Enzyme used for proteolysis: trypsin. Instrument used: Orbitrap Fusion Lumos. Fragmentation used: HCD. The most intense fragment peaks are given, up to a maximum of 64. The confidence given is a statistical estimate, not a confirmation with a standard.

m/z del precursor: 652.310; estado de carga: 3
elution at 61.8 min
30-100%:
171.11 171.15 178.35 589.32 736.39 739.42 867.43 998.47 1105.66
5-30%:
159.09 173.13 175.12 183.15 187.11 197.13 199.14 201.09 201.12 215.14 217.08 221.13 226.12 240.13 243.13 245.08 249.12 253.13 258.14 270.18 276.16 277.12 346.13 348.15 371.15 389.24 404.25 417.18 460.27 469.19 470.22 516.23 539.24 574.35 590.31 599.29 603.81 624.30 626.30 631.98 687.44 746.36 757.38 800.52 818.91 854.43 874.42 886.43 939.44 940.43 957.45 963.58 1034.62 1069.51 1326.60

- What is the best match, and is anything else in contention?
  GLTDELGAEAMMFEALEK
Chance of being right: 0.99
Next best: none close

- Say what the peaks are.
  y2 (276.16), y3 (389.24), y4 (460.27), y5 (589.32), y6 (736.39), y7 (867.43), y8 (998.47), y9 (1069.51), y12 (1326.60), b2 (171.11), b5 (516.23), b8 (757.38), b9 (886.43), b10 (957.45), y2-H2O (258.14), y11-H2O^2+ (626.30), y17-H2O^2+ (940.43), b10-H2O (939.44), int. LT-H2O (197.13), int. AE (201.09), int. LT (215.14), int. TD (217.08), int. EL (243.13), int. DE (245.08), int. FE-CO (249.12), int. FE (277.12), int. FEA (348.15)

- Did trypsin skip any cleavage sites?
  Zero missed sites.

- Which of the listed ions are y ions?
  y2, y3, y4, y5, y6, y7, y8, y9 and y12.